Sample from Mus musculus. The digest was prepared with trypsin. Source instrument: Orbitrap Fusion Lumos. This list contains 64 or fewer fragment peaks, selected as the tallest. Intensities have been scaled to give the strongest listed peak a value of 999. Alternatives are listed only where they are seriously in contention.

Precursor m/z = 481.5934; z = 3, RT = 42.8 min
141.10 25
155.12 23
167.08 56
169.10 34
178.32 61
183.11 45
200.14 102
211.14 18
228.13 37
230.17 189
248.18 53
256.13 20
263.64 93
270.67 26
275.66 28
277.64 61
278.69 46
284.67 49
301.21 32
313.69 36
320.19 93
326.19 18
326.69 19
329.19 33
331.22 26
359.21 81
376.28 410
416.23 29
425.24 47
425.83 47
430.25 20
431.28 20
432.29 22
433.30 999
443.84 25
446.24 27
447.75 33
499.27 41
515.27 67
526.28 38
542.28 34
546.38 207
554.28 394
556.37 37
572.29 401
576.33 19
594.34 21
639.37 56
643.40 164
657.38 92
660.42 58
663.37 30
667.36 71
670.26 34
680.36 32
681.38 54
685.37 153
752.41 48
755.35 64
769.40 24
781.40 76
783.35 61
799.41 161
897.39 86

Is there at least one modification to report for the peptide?
Yes (a TMT 6/10/11-plex tag on the N-terminus, phosphorylation on S3 and a TMT 6/10/11-plex tag on K9).

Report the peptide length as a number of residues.
Residue count: 9.

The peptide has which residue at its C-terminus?
Lysine (K).

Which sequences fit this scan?
[TMT6plex]-ESS[Phospho]GLNLGK[TMT6plex] (high, 98%)

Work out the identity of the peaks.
{"200.14": "internal LN-CO", "228.13": "internal LN", "230.17": "tag ion", "331.22": "a1", "359.21": "b1", "376.28": "y1", "433.30": "y2", "446.24": "b2", "499.27": "y7^2+", "515.27": "b3-H3PO4", "546.38": "y3", "572.29": "b4-H3PO4", "643.40": "y4-NH3", "660.42": "y4", "670.26": "b4", "685.37": "b5-H3PO4", "755.35": "a5", "783.35": "b5", "799.41": "b6-H3PO4", "897.39": "b6"}